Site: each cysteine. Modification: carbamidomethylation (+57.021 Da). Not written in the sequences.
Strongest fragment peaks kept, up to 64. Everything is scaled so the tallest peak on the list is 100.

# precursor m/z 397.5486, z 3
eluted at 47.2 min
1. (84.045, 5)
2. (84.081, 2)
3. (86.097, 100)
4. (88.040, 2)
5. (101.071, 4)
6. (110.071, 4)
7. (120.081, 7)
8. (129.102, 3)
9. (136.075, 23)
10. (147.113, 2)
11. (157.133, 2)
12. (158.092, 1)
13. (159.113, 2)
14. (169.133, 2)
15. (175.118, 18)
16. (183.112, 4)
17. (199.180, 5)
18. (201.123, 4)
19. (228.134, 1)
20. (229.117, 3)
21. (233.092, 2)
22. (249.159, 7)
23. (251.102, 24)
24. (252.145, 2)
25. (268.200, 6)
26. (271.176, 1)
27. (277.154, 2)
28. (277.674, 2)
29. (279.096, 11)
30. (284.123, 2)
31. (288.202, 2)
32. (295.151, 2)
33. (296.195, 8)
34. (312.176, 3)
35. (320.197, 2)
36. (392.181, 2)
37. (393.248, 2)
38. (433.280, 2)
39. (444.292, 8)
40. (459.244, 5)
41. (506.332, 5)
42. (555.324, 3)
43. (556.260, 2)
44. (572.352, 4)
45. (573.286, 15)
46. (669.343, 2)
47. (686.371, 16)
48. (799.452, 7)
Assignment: IDYLLNFHR
How sure: firm
PTMs: none | Molecular formula: C56H83N15O14 | Mass error: -0.4 ppm | Explained intensity: 76% | Cleavages seen: 7 of 8 | Source protein: Squalene synthase (PTTT1_LOCUS10173, A0A8J9SQZ5) | Organism: Phaeodactylum tricornutum | Observed mass: 1189.624 Da
Peak annotations: 86.097 L/I immonium | 88.040 D immonium | 110.071 H immonium | 120.081 F immonium | 136.075 Y immonium | 158.092 y1-NH3 | 175.118 y1 | 201.123 a2 | 228.134 int LN | 229.117 b2 | 249.159 int YL-CO | 251.102 int DY-CO | 277.154 int YL | 279.096 int DY | 295.151 y2-NH3 | 312.176 y2 | 392.181 b3 | 459.244 y3 | 556.260 y4-NH3 | 573.286 y4 | 669.343 y5-NH3 | 686.371 y5 | 799.452 y6

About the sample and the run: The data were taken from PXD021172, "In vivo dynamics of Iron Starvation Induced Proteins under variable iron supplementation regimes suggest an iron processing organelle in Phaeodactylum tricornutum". In terms of species, the sample is from Phaeodactylum tricornutum. Experimental condition: material: cells. The digesting enzyme was trypsin. Note that the instrument was Q Exactive Plus.